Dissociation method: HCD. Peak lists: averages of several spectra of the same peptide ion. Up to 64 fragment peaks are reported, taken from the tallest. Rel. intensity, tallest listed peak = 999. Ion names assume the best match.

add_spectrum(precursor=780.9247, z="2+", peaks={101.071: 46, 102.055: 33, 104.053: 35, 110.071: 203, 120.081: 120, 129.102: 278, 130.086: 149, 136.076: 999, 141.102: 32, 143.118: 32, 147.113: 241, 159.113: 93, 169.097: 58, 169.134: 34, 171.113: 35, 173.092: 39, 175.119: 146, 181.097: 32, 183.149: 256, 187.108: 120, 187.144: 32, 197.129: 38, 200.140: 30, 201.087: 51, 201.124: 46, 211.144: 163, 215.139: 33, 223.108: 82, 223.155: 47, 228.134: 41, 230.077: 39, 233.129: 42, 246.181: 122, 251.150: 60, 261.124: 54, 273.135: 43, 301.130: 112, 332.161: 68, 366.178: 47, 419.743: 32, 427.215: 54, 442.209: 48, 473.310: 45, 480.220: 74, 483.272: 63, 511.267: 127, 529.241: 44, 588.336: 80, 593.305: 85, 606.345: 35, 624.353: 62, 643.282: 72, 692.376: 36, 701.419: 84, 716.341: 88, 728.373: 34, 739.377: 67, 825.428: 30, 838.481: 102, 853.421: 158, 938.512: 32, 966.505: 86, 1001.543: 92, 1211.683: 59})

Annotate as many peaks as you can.
- 147.113: y1 +K
- 246.181: y2 +V
- 473.310: y4 +NI
- 588.336: y5 +D
- 701.419: y6 +I
- 838.481: y7 +H
- 419.743: y7²⁺
- 1001.543: y8 +Y
- 1211.683: y10 +PI
- 606.345: y10²⁺
- 187.108: b2 +VS
- 129.102: y1-H2O
- 130.086: y1-NH3
- 169.097: b2-H2O
- 332.161: b3-H2O
- 159.113: a2
- 183.149: PI-CO internal
- 200.140: NI-CO internal
- 211.144: PI internal
- 223.155: HI-CO internal
- 228.134: NI internal
- 230.077: DN internal
- 233.129: YP-CO internal
- 251.150: HI internal
- 261.124: YP internal
- 273.135: YH-CO internal
- 301.130: YH internal
- 366.178: HID internal
- 480.220: HIDN internal
- 511.267: PIYH internal
- 529.241: YHID internal
- 624.353: PIYHI internal
- 739.377: PIYHID internal
- 110.071: imm(H)
- 136.076: imm(Y)

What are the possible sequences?
VSYPIYHIDNIVK, 0.99

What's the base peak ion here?
m/z 136.076 is imm(Y): the immonium ion of tyrosine.

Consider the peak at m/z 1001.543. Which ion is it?
m/z 1001.543 is y8: the last 8 residues (YHIDNIVK), charge 1+.

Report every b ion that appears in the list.
b2.